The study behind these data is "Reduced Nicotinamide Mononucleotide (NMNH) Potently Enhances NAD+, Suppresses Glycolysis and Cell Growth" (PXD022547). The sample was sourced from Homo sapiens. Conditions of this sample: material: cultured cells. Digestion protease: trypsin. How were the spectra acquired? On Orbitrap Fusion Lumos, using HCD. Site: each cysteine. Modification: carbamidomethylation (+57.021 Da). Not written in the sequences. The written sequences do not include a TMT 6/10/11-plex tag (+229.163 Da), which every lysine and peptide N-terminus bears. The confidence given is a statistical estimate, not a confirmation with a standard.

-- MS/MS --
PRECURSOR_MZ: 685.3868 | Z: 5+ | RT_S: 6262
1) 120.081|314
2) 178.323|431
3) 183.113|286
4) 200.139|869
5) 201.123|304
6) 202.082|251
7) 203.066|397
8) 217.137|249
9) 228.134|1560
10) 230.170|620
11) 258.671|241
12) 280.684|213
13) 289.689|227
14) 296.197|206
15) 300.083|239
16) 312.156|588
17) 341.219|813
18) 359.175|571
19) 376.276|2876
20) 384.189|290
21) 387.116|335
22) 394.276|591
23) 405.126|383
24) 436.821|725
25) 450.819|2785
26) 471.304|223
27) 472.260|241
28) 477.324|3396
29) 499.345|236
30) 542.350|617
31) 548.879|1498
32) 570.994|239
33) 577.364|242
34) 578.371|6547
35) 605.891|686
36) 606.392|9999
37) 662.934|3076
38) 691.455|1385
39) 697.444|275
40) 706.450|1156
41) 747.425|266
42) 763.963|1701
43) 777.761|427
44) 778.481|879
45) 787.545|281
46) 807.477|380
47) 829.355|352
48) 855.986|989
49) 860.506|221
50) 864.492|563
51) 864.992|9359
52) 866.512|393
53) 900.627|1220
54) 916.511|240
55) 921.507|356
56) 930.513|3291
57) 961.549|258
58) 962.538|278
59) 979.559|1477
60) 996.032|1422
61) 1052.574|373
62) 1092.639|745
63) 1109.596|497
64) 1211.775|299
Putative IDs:
1. KISIPVDISDSDMMLNIINSSITTK	99%
Mods: only the fixed ones | Mass error: -1.3 ppm | Share of listed intensity explained: 90% | Bond coverage: 21 of 24 | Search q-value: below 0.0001 | Protein match: T-complex protein 1 subunit gamma (CCT3, P49368) | Location: 139-163 | Organism: Homo sapiens | Precursor neutral mass: 3421.898 Da
Annotation:
- int(IS-H2O), 183.113
- int(LN-CO), 200.139
- int(IS), 201.123
- int(NS), 202.082
- int(SD), 203.066
- int(LN), 228.134
- intact tag, 230.170
- y3-H2O^2+, 280.684
- y3^2+, 289.689
- int(PVD), 312.156
- int(LNI), 341.219
- int(MLN), 359.175
- y1, 376.276
- b3^2+, 394.276
- int(SDSD), 405.126
- b4^2+, 450.819
- int(MLNI), 472.260
- y2, 477.324
- b5^2+, 499.345
- b6^2+, 548.879
- y3, 578.371
- b7^2+, 606.392
- b8^2+, 662.934
- y4, 691.455
- b9-H2O^2+, 697.444
- b9^2+, 706.450
- b10^2+, 763.963
- y5, 778.481
- b3, 787.545
- b11^2+, 807.477
- b12-H2O^2+, 855.986
- b12^2+, 864.992
- b4, 900.627
- b13-H2O^2+, 921.507
- b13^2+, 930.513
- y7-H2O, 961.549
- y7-NH3, 962.538
- y7, 979.559
- b14^2+, 996.032
- b15^2+, 1052.574
- y8, 1092.639
- b16^2+, 1109.596
- b7, 1211.775